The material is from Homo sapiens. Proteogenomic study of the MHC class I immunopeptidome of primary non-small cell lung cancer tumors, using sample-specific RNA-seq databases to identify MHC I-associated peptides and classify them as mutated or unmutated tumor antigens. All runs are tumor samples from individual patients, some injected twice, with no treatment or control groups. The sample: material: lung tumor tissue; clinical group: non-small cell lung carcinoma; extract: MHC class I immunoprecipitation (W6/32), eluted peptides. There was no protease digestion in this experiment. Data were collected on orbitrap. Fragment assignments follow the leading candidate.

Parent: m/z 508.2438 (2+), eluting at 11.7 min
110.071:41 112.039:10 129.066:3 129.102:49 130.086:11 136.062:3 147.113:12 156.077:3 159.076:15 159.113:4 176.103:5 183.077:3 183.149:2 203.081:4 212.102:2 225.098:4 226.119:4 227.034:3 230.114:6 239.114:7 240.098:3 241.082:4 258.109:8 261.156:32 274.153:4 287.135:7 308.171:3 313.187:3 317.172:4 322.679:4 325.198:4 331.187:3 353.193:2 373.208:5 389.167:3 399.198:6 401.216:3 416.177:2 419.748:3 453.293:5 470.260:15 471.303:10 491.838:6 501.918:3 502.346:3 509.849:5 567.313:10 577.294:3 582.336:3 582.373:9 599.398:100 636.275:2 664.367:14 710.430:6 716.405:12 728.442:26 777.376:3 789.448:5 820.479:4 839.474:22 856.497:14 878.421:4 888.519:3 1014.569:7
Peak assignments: 147.113: y1 +K; 261.156: y2 +N; 577.294: y6; 777.376: y8 +AE; 878.421: y9 +T; 239.114: b2 +HT; 129.102: y1-H2O; 130.086: y1-NH3; 401.216: y4-H2O; 636.275: b7-H2O; 240.098: int AEG-H2O; 258.109: int AEG; 110.071: imm(H)
Hits:
  HTAEGTGTNK | confident
PTMs: none; Elemental formula: C40H66N14O17; Calculated mass: 1014.4730 Da; Error: +0.0 ppm; Share of listed intensity explained: 30%; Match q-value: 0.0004; Protein's organism: Homo sapiens; Order not shown by the fragments: A3-E4, G5-T8
Further peaks fit a co-eluting peptide: SAQEPARKK, 2+, precursor 507.79. Ions: 159.076: b2; 287.135: b3; 416.177: b4; 502.346: y4; 599.398: y5; 728.442: y6; 856.497: y7